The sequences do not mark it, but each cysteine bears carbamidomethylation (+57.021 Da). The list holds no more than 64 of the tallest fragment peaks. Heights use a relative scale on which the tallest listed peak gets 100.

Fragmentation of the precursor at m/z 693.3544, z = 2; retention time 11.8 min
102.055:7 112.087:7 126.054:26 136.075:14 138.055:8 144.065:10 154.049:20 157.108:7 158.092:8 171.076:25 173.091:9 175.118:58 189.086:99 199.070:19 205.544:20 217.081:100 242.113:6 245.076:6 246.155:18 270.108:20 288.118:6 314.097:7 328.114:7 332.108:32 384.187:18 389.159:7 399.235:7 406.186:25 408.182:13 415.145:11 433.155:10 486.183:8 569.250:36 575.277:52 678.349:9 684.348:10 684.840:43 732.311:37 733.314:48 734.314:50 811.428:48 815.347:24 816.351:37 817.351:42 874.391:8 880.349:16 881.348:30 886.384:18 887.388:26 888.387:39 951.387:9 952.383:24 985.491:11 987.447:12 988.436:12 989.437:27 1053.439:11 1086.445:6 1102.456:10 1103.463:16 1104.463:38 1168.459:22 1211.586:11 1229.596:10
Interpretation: RLEISPDSSPER
Assignment confidence: 0.99
Modified residues: none
Chemical formula: C57H96N18O22
Precursor error: -0.3 ppm
Explained intensity: 21%
Bonds covered: 6 of 11
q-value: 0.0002
Stretches of unproven order: L2-E3, S5-D7, P10-E11
Ions assigned: imm(E) at 102.055; imm(R-NH3) at 112.087; y1-H2O at 157.108; y1-NH3 at 158.092; y1 at 175.118; y3-NH3 at 384.187; b3 at 399.235; y5 at 575.277; parent-H2O(2+) at 684.348; parent-NH3(2+) at 684.840; b7 at 811.428; y8 at 874.391; b9 at 985.491; b11 at 1211.586; y11 at 1229.596

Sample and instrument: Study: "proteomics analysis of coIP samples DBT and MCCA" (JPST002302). This one is from Mus musculus. Co-immunoprecipitation proteomics from mouse hearts to examine interaction partners of BCKDH complex component DBT and of MCCA in wild type versus mitolnc-deficient mice. Specific antibody pull-downs are compared with IgG control pull-downs, with three biological replicates per group, each analysed as several runs. Sample details: genotype: wild type; treatment: anti-MCCA antibody pull-down. Enzyme used for proteolysis: trypsin. For these measurements the instrument was Q Exactive and fragmentation was done by HCD.